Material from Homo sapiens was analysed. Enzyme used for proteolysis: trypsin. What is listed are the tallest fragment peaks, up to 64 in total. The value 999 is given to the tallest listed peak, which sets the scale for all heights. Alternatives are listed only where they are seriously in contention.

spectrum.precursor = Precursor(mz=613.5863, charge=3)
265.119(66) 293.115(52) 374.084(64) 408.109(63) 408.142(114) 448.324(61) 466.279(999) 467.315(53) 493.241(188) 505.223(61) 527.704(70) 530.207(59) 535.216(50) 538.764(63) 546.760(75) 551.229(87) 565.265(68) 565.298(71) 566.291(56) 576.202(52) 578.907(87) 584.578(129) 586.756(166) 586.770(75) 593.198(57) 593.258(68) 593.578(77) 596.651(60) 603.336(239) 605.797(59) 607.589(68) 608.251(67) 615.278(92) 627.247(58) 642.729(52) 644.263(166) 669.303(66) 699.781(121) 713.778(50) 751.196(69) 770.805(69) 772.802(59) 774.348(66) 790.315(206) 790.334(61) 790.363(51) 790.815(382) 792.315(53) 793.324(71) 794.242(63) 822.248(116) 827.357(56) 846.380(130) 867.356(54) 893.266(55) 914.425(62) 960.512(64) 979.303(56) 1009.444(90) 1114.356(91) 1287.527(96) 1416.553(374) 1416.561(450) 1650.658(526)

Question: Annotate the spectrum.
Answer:
m/z 466.279: y(4)
m/z 603.336: y(5)
m/z 846.380: y(6)
m/z 1009.444: y(7)
m/z 505.223: y(7)^2
m/z 586.756: y(8)^2
m/z 1287.527: y(9)
m/z 644.263: y(9)^2
m/z 1416.561: y(10)
m/z 790.315: y(11)^2
m/z 1650.658: y(12)
m/z 584.578: y(13)^3
m/z 699.781: y(10)-18^2
m/z 867.356: y(13)-18^2
m/z 607.589: prec-18^3
m/z 265.119: int YE-28
m/z 293.115: int YE
m/z 408.142: int YED
m/z 790.815: y(11)^2 13C

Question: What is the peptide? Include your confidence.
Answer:
1. STAYEDYYY(ph)HPPPR, probability 0.90
2. STAYEDYY(ph)YHPPPR, probability 0.05
Positional isomers that this scan does not fully resolve.